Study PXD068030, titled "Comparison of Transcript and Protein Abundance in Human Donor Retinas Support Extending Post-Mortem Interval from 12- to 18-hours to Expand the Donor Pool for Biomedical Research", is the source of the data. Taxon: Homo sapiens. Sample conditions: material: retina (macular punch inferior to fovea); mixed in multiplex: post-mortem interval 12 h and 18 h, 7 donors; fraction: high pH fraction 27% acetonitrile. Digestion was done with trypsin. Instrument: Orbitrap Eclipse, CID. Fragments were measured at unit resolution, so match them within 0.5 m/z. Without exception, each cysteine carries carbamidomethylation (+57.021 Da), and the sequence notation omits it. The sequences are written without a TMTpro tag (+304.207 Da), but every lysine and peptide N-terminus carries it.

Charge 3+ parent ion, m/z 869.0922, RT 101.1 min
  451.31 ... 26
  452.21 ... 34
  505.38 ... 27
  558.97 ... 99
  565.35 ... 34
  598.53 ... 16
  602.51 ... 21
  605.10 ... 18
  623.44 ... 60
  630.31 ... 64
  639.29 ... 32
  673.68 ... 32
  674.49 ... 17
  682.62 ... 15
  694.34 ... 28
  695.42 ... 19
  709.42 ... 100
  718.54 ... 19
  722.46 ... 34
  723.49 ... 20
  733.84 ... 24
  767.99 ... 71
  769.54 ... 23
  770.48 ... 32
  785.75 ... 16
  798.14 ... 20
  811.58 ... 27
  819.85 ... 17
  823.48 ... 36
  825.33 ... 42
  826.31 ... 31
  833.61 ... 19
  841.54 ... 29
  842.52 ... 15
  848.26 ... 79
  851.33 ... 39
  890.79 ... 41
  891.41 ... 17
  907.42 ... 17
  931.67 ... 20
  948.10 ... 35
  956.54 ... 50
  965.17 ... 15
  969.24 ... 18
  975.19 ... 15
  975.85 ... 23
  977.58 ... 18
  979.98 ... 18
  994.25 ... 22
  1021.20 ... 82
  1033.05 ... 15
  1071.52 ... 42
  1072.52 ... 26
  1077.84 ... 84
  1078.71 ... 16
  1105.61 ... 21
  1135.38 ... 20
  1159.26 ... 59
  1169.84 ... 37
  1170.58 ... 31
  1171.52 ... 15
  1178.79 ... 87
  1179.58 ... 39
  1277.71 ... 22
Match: LLSN(deam)GWETASAVDMMELYNR
Match probability: 0.80
Not ruled out: none close
Explained peaks:
  451.31 ... 26 "unassigned"
  452.21 ... 34 "y3"
  505.38 ... 27 "unassigned"
  558.97 ... 99 "unassigned"
  565.35 ... 34 "y4"
  598.53 ... 16 "unassigned"
  602.51 ... 21 "unassigned"
  605.10 ... 18 "unassigned"
  623.44 ... 60 "unassigned"
  630.31 ... 64 "unassigned"
  639.29 ... 32 "unassigned"
  673.68 ... 32 "unassigned"
  674.49 ... 17 "unassigned"
  682.62 ... 15 "unassigned"
  694.34 ... 28 "y5"
  695.42 ... 19 "unassigned"
  709.42 ... 100 "b11-H2O 2+"
  718.54 ... 19 "b11 2+"
  722.46 ... 34 "unassigned"
  723.49 ... 20 "unassigned"
  733.84 ... 24 "unassigned"
  767.99 ... 71 "b12 2+"
  769.54 ... 23 "unassigned"
  770.48 ... 32 "unassigned"
  785.75 ... 16 "unassigned"
  798.14 ... 20 "unassigned"
  811.58 ... 27 "unassigned"
  819.85 ... 17 "unassigned"
  823.48 ... 36 "unassigned"
  825.33 ... 42 "y6"
  826.31 ... 31 "unassigned"
  833.61 ... 19 "unassigned"
  841.54 ... 29 "unassigned"
  842.52 ... 15 "unassigned"
  848.26 ... 79 "unassigned"
  851.33 ... 39 "unassigned"
  890.79 ... 41 "b14 2+"
  891.41 ... 17 "unassigned"
  907.42 ... 17 "unassigned"
  931.67 ... 20 "unassigned"
  948.10 ... 35 "unassigned"
  956.54 ... 50 "y7 or b15 2+"
  965.17 ... 15 "unassigned"
  969.24 ... 18 "unassigned"
  975.19 ... 15 "unassigned"
  975.85 ... 23 "unassigned"
  977.58 ... 18 "unassigned"
  979.98 ... 18 "unassigned"
  994.25 ... 22 "unassigned"
  1021.20 ... 82 "b16 2+"
  1033.05 ... 15 "unassigned"
  1071.52 ... 42 "y8"
  1072.52 ... 26 "y8 isotope"
  1077.84 ... 84 "b17 2+"
  1078.71 ... 16 "unassigned"
  1105.61 ... 21 "b7"
  1135.38 ... 20 "unassigned"
  1159.26 ... 59 "b18 2+"
  1169.84 ... 37 "unassigned"
  1170.58 ... 31 "y9"
  1171.52 ... 15 "y9 isotope"
  1178.79 ... 87 "unassigned"
  1179.58 ... 39 "unassigned"
  1277.71 ... 22 "b9"